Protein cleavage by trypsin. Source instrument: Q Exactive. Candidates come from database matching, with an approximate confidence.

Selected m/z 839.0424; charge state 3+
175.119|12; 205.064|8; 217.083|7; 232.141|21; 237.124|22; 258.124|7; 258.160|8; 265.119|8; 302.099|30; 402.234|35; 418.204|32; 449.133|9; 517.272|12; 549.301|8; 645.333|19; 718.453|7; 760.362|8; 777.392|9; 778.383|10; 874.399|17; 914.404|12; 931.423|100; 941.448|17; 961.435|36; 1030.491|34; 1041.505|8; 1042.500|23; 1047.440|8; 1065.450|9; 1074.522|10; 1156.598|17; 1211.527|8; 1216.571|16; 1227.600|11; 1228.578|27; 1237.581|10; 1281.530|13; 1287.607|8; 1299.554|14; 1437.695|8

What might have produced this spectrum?
TYSGPESGTGAGYAWVGNDQVGEGR
Confidence: 0.99

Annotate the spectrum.
175.119: y1
217.083: internal-ES
232.141: y2
237.124: a2
258.124: internal-AW
265.119: b2
418.204: y4
517.272: y5
645.333: y6
760.362: y7
874.399: y8
914.404: y9-NH3
931.423: y9
1030.491: y10
1047.440: b12-H2O
1065.450: b12
1216.571: y11
1281.530: b14-H2O
1287.607: y12
1299.554: b14